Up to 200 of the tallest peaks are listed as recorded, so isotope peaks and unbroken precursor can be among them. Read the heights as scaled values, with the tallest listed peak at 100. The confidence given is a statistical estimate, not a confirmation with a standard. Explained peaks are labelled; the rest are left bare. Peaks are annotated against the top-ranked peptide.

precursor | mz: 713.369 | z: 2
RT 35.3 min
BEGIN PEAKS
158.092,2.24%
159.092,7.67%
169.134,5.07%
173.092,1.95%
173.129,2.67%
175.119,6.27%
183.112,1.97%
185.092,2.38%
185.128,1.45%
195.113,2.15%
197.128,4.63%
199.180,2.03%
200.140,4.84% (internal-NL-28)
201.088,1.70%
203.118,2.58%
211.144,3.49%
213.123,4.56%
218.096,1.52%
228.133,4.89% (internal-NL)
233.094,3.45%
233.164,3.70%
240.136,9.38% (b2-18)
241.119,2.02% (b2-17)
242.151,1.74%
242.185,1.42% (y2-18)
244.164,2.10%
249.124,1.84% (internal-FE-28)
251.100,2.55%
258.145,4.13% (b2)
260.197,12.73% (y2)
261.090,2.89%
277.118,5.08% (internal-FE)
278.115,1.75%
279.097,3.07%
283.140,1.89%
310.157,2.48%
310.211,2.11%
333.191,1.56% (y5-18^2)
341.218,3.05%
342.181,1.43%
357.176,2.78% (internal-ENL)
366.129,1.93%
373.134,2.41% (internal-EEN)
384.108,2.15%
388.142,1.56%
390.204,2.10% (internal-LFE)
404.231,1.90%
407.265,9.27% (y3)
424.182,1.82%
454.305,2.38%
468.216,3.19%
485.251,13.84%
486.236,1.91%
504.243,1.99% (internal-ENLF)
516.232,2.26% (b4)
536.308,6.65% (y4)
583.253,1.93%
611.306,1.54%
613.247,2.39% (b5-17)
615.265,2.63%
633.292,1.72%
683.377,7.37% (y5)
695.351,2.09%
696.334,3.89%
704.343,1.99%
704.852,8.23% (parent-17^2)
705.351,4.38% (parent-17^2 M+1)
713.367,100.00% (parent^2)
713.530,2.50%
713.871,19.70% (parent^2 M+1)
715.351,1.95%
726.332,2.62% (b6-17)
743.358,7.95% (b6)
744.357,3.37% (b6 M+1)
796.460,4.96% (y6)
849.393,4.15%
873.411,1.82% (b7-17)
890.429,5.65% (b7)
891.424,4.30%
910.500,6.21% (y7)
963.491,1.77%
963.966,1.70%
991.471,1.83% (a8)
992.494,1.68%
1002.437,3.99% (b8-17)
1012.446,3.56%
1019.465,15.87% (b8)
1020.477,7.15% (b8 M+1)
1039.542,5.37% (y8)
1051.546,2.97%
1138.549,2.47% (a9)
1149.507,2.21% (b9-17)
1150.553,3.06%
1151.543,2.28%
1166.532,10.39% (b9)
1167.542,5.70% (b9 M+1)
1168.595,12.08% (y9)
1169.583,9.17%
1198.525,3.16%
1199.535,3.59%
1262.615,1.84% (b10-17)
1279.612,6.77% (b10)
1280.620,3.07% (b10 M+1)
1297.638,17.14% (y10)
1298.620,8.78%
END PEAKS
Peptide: KEEENLFEFLK [99%]
Calculated mass: 1424.7187 Da
Matched intensity: 65%
Bonds covered: 10 of 10
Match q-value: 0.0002
Measured neutral mass: 1424.723 Da
Stretches of unproven order: none

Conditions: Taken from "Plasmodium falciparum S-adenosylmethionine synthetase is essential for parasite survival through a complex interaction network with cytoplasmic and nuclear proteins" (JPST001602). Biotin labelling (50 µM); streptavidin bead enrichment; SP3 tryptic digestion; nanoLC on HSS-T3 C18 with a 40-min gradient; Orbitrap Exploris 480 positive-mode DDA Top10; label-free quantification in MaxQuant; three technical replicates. The sample: organism: Plasmodium falciparum; strain: NF54; extract: streptavidin pull-down of biotinylated proteins; method: nanoLC-MS/MS Orbitrap Exploris 480 DDA positive mode. The protease used was trypsin. The technique used to fragment the peptides was HCD.